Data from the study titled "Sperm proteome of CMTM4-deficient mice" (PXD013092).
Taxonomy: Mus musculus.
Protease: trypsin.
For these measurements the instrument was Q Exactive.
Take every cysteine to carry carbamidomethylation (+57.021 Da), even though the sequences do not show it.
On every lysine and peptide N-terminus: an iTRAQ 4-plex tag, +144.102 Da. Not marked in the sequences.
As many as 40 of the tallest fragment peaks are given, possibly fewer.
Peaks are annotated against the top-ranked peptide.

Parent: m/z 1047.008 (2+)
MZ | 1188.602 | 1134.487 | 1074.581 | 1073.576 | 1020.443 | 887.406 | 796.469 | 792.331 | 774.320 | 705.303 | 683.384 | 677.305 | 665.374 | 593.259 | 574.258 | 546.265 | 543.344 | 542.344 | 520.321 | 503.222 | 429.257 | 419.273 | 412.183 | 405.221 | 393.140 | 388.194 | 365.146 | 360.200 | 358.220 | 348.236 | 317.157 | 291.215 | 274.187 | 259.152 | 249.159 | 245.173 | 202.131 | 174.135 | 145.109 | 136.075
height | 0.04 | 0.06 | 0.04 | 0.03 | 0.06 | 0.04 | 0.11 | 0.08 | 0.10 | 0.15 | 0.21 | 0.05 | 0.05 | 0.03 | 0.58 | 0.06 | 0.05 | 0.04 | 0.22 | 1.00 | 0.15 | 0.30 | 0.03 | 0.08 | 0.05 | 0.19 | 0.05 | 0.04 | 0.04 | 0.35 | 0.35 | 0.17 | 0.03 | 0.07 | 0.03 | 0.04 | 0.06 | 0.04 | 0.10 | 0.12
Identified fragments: y1 (291.215); y2 (348.236); y3 (419.273); y4 (520.321); y5 (683.384); y6 (796.469); y9 (1073.576); y10 (1188.602); b1 (202.131); b2 (317.157); b3 (388.194); b4 (503.222); b5 (574.258); b6 (705.303); b7 (792.331); b9 (1020.443); b11 (1134.487); y1-NH3 (274.187); y5-H2O (665.374); b7-H2O (774.320); b8-H2O (887.406); a1 (174.135); a3 (360.200); a5 (546.265); a6 (677.305); internal DGGY (393.140); imm Y (136.075); cleaved tag (145.109)
Top hit: GDADAMSLDGGYIYTAGK
Probability: 99%
Chemical formula: C85[13C]6H141N21[15N]2O31S; Monoisotopic mass: 2092.0027 Da; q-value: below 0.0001; Taxon: Mus musculus; Stretches of unproven order: none